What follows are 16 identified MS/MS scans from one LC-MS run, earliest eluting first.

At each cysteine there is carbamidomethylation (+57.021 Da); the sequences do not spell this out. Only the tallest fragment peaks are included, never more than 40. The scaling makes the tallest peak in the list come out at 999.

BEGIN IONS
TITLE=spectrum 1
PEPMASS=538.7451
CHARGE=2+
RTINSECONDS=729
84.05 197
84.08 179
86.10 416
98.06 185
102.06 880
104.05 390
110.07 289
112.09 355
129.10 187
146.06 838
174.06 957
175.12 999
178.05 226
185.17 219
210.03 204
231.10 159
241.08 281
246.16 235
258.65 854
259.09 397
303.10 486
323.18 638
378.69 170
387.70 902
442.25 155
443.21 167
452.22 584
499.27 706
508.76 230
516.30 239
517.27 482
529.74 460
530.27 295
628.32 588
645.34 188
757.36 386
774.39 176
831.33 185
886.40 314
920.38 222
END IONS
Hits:
1. [Acetyl]-MEEEGGRAR (prob. 0.99)
Modified residues: acetylation on the N-terminus
Theoretical neutral mass: 1075.4717 Da
Error: +3.7 ppm
Cleavages seen: 6 of 8
Residues the ladder does not order: G5-R7
Annotation: {"175.12": "y1", "246.16": "y2", "516.30": "y5", "258.65": "y5++", "645.34": "y6", "323.18": "y6++", "774.39": "y7", "387.70": "y7++", "452.22": "y8++", "174.06": "b1", "303.10": "b2", "831.33": "b7", "442.25": "y4-NH3", "499.27": "y5-NH3", "628.32": "y6-NH3", "757.36": "y7-NH3", "378.69": "y7-H2O++", "886.40": "y8-NH3", "443.21": "y8-H2O++", "146.06": "a1", "529.74": "p-H2O++", "231.10": "internal EE-CO", "241.08": "internal EE-H2O", "259.09": "internal EE", "84.05": "immonium E-H2O", "102.06": "immonium E", "104.05": "immonium M", "112.09": "immonium R-NH3"}

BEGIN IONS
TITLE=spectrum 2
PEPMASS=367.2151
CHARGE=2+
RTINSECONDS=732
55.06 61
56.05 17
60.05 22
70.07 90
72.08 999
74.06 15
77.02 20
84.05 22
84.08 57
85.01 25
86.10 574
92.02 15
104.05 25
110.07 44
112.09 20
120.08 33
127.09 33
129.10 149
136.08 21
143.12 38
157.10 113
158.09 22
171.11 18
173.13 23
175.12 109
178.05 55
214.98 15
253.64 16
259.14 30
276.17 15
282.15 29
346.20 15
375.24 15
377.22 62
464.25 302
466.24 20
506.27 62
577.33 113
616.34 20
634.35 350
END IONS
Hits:
1. VGLSTTR (prob. 0.99)
Modified residues: none
Theoretical neutral mass: 732.4130 Da
Error: +3.6 ppm
Cleavages seen: 6 of 6
Residues the ladder does not order: none
Annotation: {"175.12": "y1", "276.17": "y2", "377.22": "y3", "464.25": "y4", "577.33": "y5", "634.35": "y6", "157.10": "b2", "158.09": "y1-NH3", "259.14": "y2-NH3", "616.34": "y6-H2O", "129.10": "a2", "143.12": "internal GL-CO", "171.11": "internal GL", "60.05": "immonium S", "72.08": "immonium V", "74.06": "immonium T", "86.10": "immonium L/I", "112.09": "immonium R-NH3"}

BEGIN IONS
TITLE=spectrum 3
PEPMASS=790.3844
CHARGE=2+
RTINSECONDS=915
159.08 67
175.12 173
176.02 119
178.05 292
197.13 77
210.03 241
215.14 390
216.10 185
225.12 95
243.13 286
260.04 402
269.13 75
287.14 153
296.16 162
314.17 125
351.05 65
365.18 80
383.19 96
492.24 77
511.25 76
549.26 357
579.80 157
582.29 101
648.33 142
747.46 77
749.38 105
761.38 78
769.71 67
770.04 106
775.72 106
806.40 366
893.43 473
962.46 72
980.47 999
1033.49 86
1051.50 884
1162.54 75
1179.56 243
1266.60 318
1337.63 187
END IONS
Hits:
1. ELASQASSGTVGSTER (prob. 0.99)
Modified residues: none
Theoretical neutral mass: 1578.7485 Da
Error: +3.6 ppm
Cleavages seen: 12 of 15
Residues the ladder does not order: E1-L2, S13-E15
Annotation: {"175.12": "y1", "492.24": "y4", "549.26": "y5", "648.33": "y6", "749.38": "y7", "806.40": "y8", "893.43": "y9", "980.47": "y10", "1051.50": "y11", "1179.56": "y12", "1266.60": "y13", "1337.63": "y14", "243.13": "b2", "314.17": "b3", "287.14": "y2-NH3", "962.46": "y10-H2O", "1033.49": "y11-H2O", "1162.54": "y12-NH3", "225.12": "b2-H2O", "296.16": "b3-H2O", "383.19": "b4-H2O", "511.25": "b5-H2O", "582.29": "b6-H2O", "215.14": "a2", "159.08": "internal AS", "216.10": "internal SQ"}

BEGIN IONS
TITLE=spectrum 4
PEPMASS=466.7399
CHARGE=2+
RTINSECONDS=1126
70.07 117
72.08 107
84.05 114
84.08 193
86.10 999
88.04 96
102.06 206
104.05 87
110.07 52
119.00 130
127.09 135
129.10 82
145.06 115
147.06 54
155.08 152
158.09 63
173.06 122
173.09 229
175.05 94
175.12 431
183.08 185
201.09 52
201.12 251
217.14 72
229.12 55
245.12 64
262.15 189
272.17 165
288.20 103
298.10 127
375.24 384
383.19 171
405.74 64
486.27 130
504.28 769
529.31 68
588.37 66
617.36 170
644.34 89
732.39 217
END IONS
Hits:
1. EADIELSR (prob. 0.99)
Modified residues: none
Theoretical neutral mass: 931.4611 Da
Error: +4.5 ppm
Cleavages seen: 6 of 7
Residues the ladder does not order: E1-A2
Annotation: {"175.12": "y1", "262.15": "y2", "375.24": "y3", "504.28": "y4", "617.36": "y5", "732.39": "y6", "201.09": "b2", "158.09": "y1-NH3", "245.12": "y2-NH3", "486.27": "y4-H2O", "183.08": "b2-H2O", "298.10": "b3-H2O", "102.06": "a1", "173.09": "a2", "201.12": "internal LS", "229.12": "internal DI", "84.05": "immonium E-H2O", "86.10": "immonium L/I", "88.04": "immonium D"}

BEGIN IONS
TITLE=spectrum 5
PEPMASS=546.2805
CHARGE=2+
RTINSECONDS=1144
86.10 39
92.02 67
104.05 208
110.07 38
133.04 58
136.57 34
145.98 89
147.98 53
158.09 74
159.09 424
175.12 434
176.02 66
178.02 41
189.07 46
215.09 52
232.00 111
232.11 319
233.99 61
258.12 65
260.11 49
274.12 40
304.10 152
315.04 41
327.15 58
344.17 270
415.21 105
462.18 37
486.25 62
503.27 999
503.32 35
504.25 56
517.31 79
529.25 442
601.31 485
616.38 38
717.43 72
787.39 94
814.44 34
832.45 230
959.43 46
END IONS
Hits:
1. CVDTVTLQR (prob. 0.99)
Modified residues: only the fixed ones
Theoretical neutral mass: 1090.5441 Da
Error: +2.2 ppm
Cleavages seen: 5 of 8
Residues the ladder does not order: C1-V2, T6-Q8
Annotation: {"175.12": "y1", "517.31": "y4", "616.38": "y5", "717.43": "y6", "832.45": "y7", "260.11": "b2", "158.09": "y1-NH3", "814.44": "y7-H2O", "133.04": "a1", "232.11": "a2", "86.10": "immonium L/I"}

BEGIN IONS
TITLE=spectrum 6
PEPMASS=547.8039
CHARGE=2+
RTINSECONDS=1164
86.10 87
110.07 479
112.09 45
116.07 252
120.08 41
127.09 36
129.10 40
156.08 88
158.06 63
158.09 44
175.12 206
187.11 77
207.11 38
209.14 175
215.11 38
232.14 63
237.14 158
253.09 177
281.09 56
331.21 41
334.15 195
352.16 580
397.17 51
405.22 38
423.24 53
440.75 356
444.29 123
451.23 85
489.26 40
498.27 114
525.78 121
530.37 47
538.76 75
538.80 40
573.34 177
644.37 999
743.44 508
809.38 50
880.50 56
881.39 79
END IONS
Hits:
1. VDHVAELVGR (prob. 0.99)
Modified residues: none
Theoretical neutral mass: 1093.5880 Da
Error: +4.8 ppm
Cleavages seen: 9 of 9
Residues the ladder does not order: none
Annotation: {"175.12": "y1", "232.14": "y2", "331.21": "y3", "444.29": "y4", "573.34": "y5", "644.37": "y6", "743.44": "y7", "880.50": "y8", "440.75": "y8++", "498.27": "y9++", "352.16": "b3", "451.23": "b4", "158.09": "y1-NH3", "215.11": "y2-NH3", "489.26": "y9-H2O++", "334.15": "b3-H2O", "187.11": "a2", "423.24": "a4", "538.80": "p-H2O++", "209.14": "internal HV-CO", "237.14": "internal HV", "253.09": "internal DH", "86.10": "immonium L/I", "110.07": "immonium H", "112.09": "immonium R-NH3"}

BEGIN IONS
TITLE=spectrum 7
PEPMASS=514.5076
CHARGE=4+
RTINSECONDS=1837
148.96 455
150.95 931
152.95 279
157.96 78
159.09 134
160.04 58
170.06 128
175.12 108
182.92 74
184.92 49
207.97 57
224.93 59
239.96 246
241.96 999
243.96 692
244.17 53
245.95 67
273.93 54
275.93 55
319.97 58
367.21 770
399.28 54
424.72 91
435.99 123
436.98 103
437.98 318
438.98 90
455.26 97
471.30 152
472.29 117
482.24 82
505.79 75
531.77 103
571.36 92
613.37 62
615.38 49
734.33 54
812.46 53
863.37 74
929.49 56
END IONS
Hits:
1. WGLHQEEIVDDPAYRAR (prob. 0.90)
Modified residues: none
Theoretical neutral mass: 2053.9970 Da
Error: +2.1 ppm
Cleavages seen: 5 of 16
Residues the ladder does not order: W1-I8, P12-A16
Annotation: {"175.12": "y1", "367.21": "y6++", "424.72": "y7++", "482.24": "y8++", "531.77": "y9++", "734.33": "b6-NH3", "863.37": "b7-NH3", "159.09": "immonium W"}

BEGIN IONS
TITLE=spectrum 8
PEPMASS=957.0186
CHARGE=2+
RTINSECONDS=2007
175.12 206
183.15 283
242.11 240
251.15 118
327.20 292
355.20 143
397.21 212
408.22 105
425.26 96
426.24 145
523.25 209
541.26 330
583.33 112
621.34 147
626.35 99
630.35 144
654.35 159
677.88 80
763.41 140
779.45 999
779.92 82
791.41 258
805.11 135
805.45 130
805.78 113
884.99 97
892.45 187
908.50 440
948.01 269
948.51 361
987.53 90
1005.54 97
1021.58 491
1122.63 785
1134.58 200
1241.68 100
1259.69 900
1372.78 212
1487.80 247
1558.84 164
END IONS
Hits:
1. SGPIADIHTLEPVSAHIR (prob. 0.99)
Modified residues: none
Theoretical neutral mass: 1912.0167 Da
Error: +3.1 ppm
Cleavages seen: 13 of 17
Residues the ladder does not order: S1-G2, P12-V13, S14-A15, H16-I17
Annotation: {"175.12": "y1", "425.26": "y3", "583.33": "y5", "779.45": "y7", "908.50": "y8", "1021.58": "y9", "1122.63": "y10", "1259.69": "y11", "630.35": "y11++", "1372.78": "y12", "1487.80": "y13", "1558.84": "y14", "779.92": "y14++", "884.99": "y16++", "242.11": "b3", "355.20": "b4", "426.24": "b5", "541.26": "b6", "654.35": "b7", "791.41": "b8", "892.45": "b9", "1005.54": "b10", "1134.58": "b11", "1241.68": "y11-H2O", "621.34": "y11-H2O++", "677.88": "y12-H2O++", "408.22": "b5-H2O", "523.25": "b6-H2O", "987.53": "b10-H2O", "327.20": "a4", "626.35": "a7", "763.41": "a8", "948.01": "p-H2O++", "948.51": "p-NH3++", "251.15": "internal IH", "397.21": "internal PIAD"}

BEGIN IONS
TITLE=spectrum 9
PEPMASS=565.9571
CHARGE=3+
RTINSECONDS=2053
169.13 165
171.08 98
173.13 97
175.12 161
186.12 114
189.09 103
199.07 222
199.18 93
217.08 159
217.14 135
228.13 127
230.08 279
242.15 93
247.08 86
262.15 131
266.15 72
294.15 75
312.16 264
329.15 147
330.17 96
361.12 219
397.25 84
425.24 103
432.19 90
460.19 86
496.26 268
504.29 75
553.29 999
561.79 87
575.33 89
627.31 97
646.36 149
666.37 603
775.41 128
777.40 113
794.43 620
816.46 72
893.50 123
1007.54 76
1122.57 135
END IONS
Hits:
1. ESILMDNVQIGPHSR (prob. 0.99)
Modified residues: none
Theoretical neutral mass: 1694.8410 Da
Error: +5.0 ppm
Cleavages seen: 12 of 14
Residues the ladder does not order: E1-S2, P12-H13
Annotation: {"175.12": "y1", "262.15": "y2", "496.26": "y4", "553.29": "y5", "666.37": "y6", "794.43": "y7", "893.50": "y8", "1007.54": "y9", "1122.57": "y10", "561.79": "y10++", "627.31": "y11++", "217.08": "b2", "330.17": "b3", "777.40": "y7-NH3", "199.07": "b2-H2O", "312.16": "b3-H2O", "425.24": "b4-H2O", "189.09": "a2", "228.13": "internal VQ", "230.08": "internal DN", "242.15": "internal QI", "247.08": "internal MD", "329.15": "internal DNV", "361.12": "internal MDN", "460.19": "internal MDNV"}

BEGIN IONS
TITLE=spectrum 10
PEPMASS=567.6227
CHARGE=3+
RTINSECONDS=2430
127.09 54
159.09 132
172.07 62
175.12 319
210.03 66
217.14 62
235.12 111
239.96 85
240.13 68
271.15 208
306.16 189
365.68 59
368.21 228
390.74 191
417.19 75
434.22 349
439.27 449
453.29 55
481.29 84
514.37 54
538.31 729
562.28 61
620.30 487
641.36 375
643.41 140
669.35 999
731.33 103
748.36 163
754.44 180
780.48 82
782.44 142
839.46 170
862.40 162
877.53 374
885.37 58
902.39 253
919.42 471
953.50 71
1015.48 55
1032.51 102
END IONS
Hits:
1. RNPLGMLGNQWQMR (prob. 0.99)
Modified residues: none
Theoretical neutral mass: 1699.8399 Da
Error: +3.7 ppm
Cleavages seen: 12 of 13
Residues the ladder does not order: R1-N2
Annotation: {"175.12": "y1", "306.16": "y2", "434.22": "y3", "620.30": "y4", "748.36": "y5", "862.40": "y6", "919.42": "y7", "1032.51": "y8", "271.15": "b2", "368.21": "b3", "481.29": "b4", "538.31": "b5", "669.35": "b6", "782.44": "b7", "839.46": "b8", "953.50": "b9", "417.19": "y3-NH3", "731.33": "y5-NH3", "902.39": "y7-NH3", "1015.48": "y8-NH3", "453.29": "a4", "641.36": "a6", "754.44": "a7", "172.07": "internal GN", "159.09": "immonium W"}

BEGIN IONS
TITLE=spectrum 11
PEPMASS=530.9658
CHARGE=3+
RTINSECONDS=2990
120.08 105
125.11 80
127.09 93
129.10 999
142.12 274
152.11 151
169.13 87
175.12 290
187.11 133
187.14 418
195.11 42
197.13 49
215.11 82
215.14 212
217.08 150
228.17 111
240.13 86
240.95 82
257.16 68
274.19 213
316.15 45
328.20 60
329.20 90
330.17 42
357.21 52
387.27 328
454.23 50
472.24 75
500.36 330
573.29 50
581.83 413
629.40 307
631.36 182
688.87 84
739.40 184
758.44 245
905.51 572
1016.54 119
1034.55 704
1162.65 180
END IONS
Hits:
1. LTDVKEFEELIVR (prob. 0.99)
Modified residues: none
Theoretical neutral mass: 1589.8665 Da
Error: +5.7 ppm
Cleavages seen: 12 of 12
Residues the ladder does not order: none
Annotation: {"175.12": "y1", "274.19": "y2", "387.27": "y3", "500.36": "y4", "629.40": "y5", "758.44": "y6", "905.51": "y7", "1034.55": "y8", "1162.65": "y9", "581.83": "y9++", "631.36": "y10++", "688.87": "y11++", "739.40": "y12++", "215.14": "b2", "330.17": "b3", "257.16": "y2-NH3", "1016.54": "y8-H2O", "197.13": "b2-H2O", "187.14": "a2", "217.08": "internal TD", "228.17": "internal VK", "316.15": "internal TDV", "357.21": "internal VKE", "472.24": "internal DVKE", "120.08": "immonium F"}

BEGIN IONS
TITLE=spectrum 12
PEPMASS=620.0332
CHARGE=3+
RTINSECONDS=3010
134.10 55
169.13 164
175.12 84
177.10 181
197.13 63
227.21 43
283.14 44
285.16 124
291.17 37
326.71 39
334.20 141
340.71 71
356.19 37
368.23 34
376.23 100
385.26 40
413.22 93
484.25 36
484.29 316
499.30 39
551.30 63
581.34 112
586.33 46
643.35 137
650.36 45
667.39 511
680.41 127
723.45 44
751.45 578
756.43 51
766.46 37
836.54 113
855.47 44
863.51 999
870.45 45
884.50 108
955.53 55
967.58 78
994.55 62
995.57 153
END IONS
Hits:
1. RVIDPVALMPVPANPLR (prob. 0.99)
Modified residues: none
Theoretical neutral mass: 1857.0659 Da
Error: +6.4 ppm
Cleavages seen: 11 of 16
Residues the ladder does not order: R1-D4, P12-A13, P15-L16
Annotation: {"175.12": "y1", "385.26": "y3", "499.30": "y4", "667.39": "y6", "334.20": "y6++", "766.46": "y7", "863.51": "y8", "994.55": "y9", "484.29": "b4", "581.34": "b5", "291.17": "b5++", "680.41": "b6", "340.71": "b6++", "751.45": "b7", "376.23": "b7++", "995.57": "b9", "368.23": "y3-NH3", "650.36": "y6-NH3", "723.45": "a7", "967.58": "a9", "169.13": "internal PV-CO", "197.13": "internal PV", "283.14": "internal PAN"}

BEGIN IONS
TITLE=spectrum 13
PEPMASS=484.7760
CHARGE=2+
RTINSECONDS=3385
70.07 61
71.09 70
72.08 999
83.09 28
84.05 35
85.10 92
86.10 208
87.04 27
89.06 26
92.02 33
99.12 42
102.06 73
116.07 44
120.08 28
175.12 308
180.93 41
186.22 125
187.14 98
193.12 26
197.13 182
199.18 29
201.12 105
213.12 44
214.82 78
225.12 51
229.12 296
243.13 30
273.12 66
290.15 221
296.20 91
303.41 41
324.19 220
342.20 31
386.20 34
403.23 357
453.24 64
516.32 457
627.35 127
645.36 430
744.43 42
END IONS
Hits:
1. [Gln->pyro-Glu]-QIVELIDR (prob. 0.99)
Modified residues: cyclisation to pyroglutamate on the N-terminus
Theoretical neutral mass: 967.5338 Da
Error: +3.7 ppm
Cleavages seen: 6 of 7
Residues the ladder does not order: Q1-I2
Annotation: {"175.12": "y1", "290.15": "y2", "403.23": "y3", "516.32": "y4", "645.36": "y5", "744.43": "y6", "225.12": "b2", "324.19": "b3", "453.24": "b4", "273.12": "y2-NH3", "386.20": "y3-NH3", "627.35": "y5-H2O", "84.05": "a1", "197.13": "a2", "296.20": "a3", "201.12": "internal VE-CO", "229.12": "internal VE", "243.13": "internal EL", "342.20": "internal IVE", "72.08": "immonium V", "86.10": "immonium L/I", "102.06": "immonium E"}

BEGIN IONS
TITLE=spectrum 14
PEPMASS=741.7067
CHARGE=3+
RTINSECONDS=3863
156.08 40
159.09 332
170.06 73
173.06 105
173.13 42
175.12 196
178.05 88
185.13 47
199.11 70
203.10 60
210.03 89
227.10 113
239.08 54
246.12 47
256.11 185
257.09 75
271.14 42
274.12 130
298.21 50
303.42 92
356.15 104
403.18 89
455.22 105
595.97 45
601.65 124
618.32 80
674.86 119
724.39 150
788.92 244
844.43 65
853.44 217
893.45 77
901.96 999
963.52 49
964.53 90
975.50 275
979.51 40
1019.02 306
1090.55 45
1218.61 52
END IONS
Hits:
1. WSFPEEVIQQWEAYRVR (prob. 0.99)
Modified residues: none
Theoretical neutral mass: 2222.0909 Da
Error: +3.3 ppm
Cleavages seen: 10 of 16
Residues the ladder does not order: W11-V16
Annotation: {"175.12": "y1", "979.51": "y7", "618.32": "y9++", "674.86": "y10++", "724.39": "y11++", "788.92": "y12++", "853.44": "y13++", "901.96": "y14++", "601.65": "y14+++", "975.50": "y15++", "1019.02": "y16++", "274.12": "b2", "1090.55": "y8-NH3", "1218.61": "y9-NH3", "844.43": "y13-H2O++", "893.45": "y14-NH3++", "256.11": "b2-H2O", "403.18": "b3-H2O", "246.12": "a2", "199.11": "internal PE-CO", "227.10": "internal PE", "356.15": "internal PEE", "455.22": "internal PEEV", "159.09": "immonium W"}

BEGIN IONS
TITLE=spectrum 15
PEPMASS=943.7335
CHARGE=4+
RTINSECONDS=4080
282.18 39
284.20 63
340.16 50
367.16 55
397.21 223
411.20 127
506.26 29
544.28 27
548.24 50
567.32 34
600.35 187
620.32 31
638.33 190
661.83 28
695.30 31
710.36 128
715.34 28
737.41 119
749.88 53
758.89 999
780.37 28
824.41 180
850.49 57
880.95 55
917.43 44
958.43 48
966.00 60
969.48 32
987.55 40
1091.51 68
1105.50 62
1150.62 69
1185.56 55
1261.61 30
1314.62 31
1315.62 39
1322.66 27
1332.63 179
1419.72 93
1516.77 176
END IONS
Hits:
1. QVPGGGAAPSFTDFPLADLGILMPPGDYHLHPSGLAR (prob. 0.90)
Modified residues: none
Theoretical neutral mass: 3770.8879 Da
Error: +4.5 ppm
Cleavages seen: 15 of 36
Residues the ladder does not order: Q1-A8, P9-F11, T12-D13, P15-L19, G20-I21, G26-D27, P32-R37
Annotation: {"600.35": "y6", "737.41": "y7", "850.49": "y8", "987.55": "y9", "1150.62": "y10", "1322.66": "y12", "661.83": "y12++", "1419.72": "y13", "710.36": "y13++", "1516.77": "y14", "758.89": "y14++", "506.26": "y14+++", "824.41": "y15++", "880.95": "y16++", "966.00": "y18++", "638.33": "b8", "969.48": "b11", "1185.56": "b13", "1332.63": "b14", "749.88": "y14-H2O++", "620.32": "b8-H2O", "1314.62": "b14-H2O", "282.18": "internal PLA", "284.20": "internal LGI", "340.16": "internal PGGGA", "367.16": "internal PPGD", "397.21": "internal PLAD", "411.20": "internal PGGGAA", "548.24": "internal PSFTD", "567.32": "internal PLADLG", "695.30": "internal PSFTDF", "1315.62": "b14-H2O isotope"}

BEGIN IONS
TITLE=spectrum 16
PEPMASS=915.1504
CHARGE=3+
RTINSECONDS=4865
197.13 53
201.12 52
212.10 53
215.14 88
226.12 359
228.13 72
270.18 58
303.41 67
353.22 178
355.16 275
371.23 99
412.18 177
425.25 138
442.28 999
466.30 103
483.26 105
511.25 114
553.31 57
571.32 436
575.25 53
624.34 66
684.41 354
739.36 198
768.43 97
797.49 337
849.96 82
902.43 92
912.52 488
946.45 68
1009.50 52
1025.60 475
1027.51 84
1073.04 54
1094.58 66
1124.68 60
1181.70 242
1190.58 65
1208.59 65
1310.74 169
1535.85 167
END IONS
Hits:
1. GVLTLMDDTVYPQEGVLDLLEPGLR (prob. 0.99)
Modified residues: none
Theoretical neutral mass: 2742.4150 Da
Error: +5.2 ppm
Cleavages seen: 14 of 24
Residues the ladder does not order: G1-L3, L5-T9, P12-Q13, P22-R25
Annotation: {"442.28": "y4", "571.32": "y5", "684.41": "y6", "797.49": "y7", "912.52": "y8", "1025.60": "y9", "1124.68": "y10", "1181.70": "y11", "1310.74": "y12", "1535.85": "y14", "768.43": "y14++", "849.96": "y15++", "270.18": "b3", "371.23": "b4", "946.45": "b9", "1208.59": "b11", "425.25": "y4-NH3", "553.31": "y5-H2O", "353.22": "b4-H2O", "466.30": "b5-H2O", "1190.58": "b11-H2O", "197.13": "internal LT-H2O", "201.12": "internal TV", "215.14": "internal LT", "226.12": "internal PQ", "355.16": "internal PQE", "412.18": "internal PQEG", "511.25": "internal PQEGV", "624.34": "internal PQEGVL"}

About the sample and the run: The sample derives from Candidatus Nitrospira inopinata. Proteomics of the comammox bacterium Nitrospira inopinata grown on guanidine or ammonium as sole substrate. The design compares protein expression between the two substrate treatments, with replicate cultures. Cells lysed in urea/thiourea, reduced with DTT, alkylated with iodoacetamide, trypsin digested, desalted on C18 ZipTips; nanoLC-MS on Q Exactive HF, Orbitrap MS 350-1550 m/z at 120,000 resolution. Protein digestion was performed with trypsin. MS2 spectra: HCD, acquired on Q Exactive HF.